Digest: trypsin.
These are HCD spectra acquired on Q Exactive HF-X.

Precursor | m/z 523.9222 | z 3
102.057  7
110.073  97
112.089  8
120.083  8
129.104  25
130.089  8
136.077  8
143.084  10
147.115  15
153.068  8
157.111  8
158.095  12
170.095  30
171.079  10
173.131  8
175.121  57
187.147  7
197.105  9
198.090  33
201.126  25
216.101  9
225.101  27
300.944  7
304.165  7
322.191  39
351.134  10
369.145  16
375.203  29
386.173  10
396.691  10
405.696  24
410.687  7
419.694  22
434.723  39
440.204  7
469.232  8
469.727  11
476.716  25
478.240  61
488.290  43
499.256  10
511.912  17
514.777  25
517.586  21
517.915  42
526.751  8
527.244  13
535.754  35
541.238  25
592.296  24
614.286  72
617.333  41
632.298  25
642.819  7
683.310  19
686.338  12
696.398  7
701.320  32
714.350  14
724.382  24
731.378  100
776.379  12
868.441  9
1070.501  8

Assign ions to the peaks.
immonium E (102.057), immonium H (110.073), immonium R-NH3 (112.089), y1-H2O (157.111), y1-NH3 (158.095), a2 (171.079), y1 (175.121), internal SH-CO (197.105), internal SH (225.101), y2 (304.165), b4-H2O (369.145), y3 (375.203), y7++ (434.723), y8-H2O++ (469.232), y8-NH3++ (469.727), y8++ (478.240), y4 (488.290), parent-H2O+++ (517.915), y9-H2O++ (526.751), y9-NH3++ (527.244), y9++ (535.754), y10++ (592.296), y5 (617.333), y11++ (642.819), y12++ (686.338), y6-NH3 (714.350), y6 (731.378), y7 (868.441), y9 (1070.501)

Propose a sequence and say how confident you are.
[-17.0265]-QSSTLDSHNELAER
How sure: probable

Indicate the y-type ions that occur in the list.
y1, y2, y3, y4, y5, y6, y7, y8, y9, y10, y11 and y12.

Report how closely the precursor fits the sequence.
Theoretical m/z = 523.9095, thus error = +24.2 ppm.